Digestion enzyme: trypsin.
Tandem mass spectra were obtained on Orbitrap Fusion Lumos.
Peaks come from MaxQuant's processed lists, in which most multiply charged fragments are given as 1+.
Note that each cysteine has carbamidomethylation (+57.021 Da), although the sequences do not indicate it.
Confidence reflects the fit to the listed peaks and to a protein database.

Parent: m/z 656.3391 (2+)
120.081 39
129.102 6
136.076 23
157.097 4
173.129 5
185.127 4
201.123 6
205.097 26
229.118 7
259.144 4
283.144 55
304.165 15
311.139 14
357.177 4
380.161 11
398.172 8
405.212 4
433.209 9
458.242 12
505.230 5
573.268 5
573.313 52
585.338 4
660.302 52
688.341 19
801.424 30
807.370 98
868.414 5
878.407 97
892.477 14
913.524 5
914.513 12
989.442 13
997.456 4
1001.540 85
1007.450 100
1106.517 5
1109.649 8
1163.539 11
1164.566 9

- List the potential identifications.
  FYSLLDPSYAK[Label:13C(6)15N(2)], 0.99

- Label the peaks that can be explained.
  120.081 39 immonium F
129.102 6 ?
136.076 23 immonium Y
157.097 4 ?
173.129 5 SL-CO internal
185.127 4 ?
201.123 6 SL internal
205.097 26 ?
229.118 7 LD internal
259.144 4 ?
283.144 55 a2
304.165 15 ?
311.139 14 b2
357.177 4 ?
380.161 11 b3-H2O
398.172 8 b3
405.212 4 ?
433.209 9 ?
458.242 12 ?
505.230 5 ?
573.268 5 ?
573.313 52 y5
585.338 4 ?
660.302 52 ?
688.341 19 y6
801.424 30 y7
807.370 98 ?
868.414 5 ?
878.407 97 ?
892.477 14 ?
913.524 5 ?
914.513 12 y8
989.442 13 ?
997.456 4 ?
1001.540 85 y9
1007.450 100 ?
1106.517 5 ?
1109.649 8 ?
1163.539 11 ?
1164.566 9 ?

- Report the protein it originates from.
  Dolichyl-diphosphooligosaccharide--protein glycosyltransferase subunit STT3A (STT3A, P46977), residues 330 to 340.

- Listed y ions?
  y5, y6, y7, y8 and y9.

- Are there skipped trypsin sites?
  No site was missed.

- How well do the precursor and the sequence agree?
  Theoretical m/z = 656.3392, thus error = -0.1 ppm.